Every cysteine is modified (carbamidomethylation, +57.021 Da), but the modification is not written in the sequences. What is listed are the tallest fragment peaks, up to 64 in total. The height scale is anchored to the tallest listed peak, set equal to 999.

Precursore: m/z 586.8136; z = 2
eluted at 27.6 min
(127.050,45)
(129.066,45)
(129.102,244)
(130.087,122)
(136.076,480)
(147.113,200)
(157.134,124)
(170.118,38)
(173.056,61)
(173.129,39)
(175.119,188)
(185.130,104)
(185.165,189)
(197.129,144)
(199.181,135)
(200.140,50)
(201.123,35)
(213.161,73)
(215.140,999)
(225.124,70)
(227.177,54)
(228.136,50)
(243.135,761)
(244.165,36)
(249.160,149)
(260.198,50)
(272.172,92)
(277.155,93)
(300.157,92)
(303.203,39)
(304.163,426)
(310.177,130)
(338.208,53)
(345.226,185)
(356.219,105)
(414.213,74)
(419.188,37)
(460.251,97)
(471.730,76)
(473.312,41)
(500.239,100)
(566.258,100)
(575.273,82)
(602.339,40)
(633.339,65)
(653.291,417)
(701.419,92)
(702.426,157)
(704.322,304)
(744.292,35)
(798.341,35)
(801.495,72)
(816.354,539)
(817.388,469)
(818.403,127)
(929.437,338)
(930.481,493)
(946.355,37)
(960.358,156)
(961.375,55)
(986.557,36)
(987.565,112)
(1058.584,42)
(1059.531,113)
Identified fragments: 175.119 -> y1 | 345.226 -> y3 | 460.251 -> y4 | 575.273 -> y5 | 704.322 -> y6 | 930.481 -> y8 | 1059.531 -> y9 | 243.135 -> b2 | 356.219 -> b3 | 225.124 -> b2-H2O | 338.208 -> b3-H2O | 215.140 -> a2
Candidate: IEIIEDDGIR
Certainty: confident
Mods: none
Chemical formula: C50H85N13O19
Theoretical neutral mass: 1171.6085 Da
Matched intensity: 34%
Bond coverage: 8 of 9

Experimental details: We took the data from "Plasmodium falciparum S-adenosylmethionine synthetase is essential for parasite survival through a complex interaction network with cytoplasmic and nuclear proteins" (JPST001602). Conditions of this sample: organism: Plasmodium falciparum; strain: NF54; extract: streptavidin pull-down of biotinylated proteins; method: nanoLC-MS/MS Orbitrap Exploris 480 DDA positive mode. The protease used was trypsin. Fragmentation was carried out by HCD.